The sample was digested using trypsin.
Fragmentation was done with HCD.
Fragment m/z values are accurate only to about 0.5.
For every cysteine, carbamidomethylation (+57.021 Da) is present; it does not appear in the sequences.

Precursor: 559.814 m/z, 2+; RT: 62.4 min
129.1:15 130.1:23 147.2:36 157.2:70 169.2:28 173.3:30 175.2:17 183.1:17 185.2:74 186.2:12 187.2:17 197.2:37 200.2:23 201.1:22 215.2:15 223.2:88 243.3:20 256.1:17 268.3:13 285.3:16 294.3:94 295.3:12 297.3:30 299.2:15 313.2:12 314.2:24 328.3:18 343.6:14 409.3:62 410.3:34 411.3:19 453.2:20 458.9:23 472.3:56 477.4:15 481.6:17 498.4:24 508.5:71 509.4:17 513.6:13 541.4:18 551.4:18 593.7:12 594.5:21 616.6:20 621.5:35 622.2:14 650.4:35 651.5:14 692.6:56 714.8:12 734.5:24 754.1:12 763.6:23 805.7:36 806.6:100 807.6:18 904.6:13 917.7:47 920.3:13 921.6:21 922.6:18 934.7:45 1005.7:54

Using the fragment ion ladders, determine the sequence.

The precursor m/z of 559.814 at charge 2+ translates to a neutral mass of 1117.613 Da.

y series, C-terminal end first, starting from the mass of water plus a proton (19.018):
y1 147.2: +128.2 = K/Q
y2 294.3: +147.1 = F
y3 409.3: +115.0 = D
y4 508.5: +99.2 = V
y5 621.5: +113.0 = L/I
y6 692.6: +71.1 = A
y7 806.6: +114.0 = N
y8 934.7: +128.1 = K/Q
y9 1005.7: +71.0 = A
From: last y ion; to: whole peptide (MH+); difference: 112.9 = L/I

Reading from the N-terminal end, the b series starts at a proton (1.007):
b2 185.2: +184.2 = possibly A + L/I, or P + S
b3 313.2: +128.0 = K/Q
b5 498.4: +185.2 = possibly A + N, or G + K/Q

The spectrum is assigned to LAQNALVDFK, calculated mass 1117.613 Da. Telling L from I or K from Q takes more than these masses.

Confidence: 99%
Identified fragments:
y1: 147.2
a2: 157.2
b2: 185.2
a3: 285.3
y2: 294.3
b3: 313.2
y3: 409.3
b5: 498.4
y4: 508.5
y4 iso1: 509.4
b6-NH3: 594.5
y5: 621.5
y6: 692.6
y7: 806.6
y8: 934.7
y9: 1005.7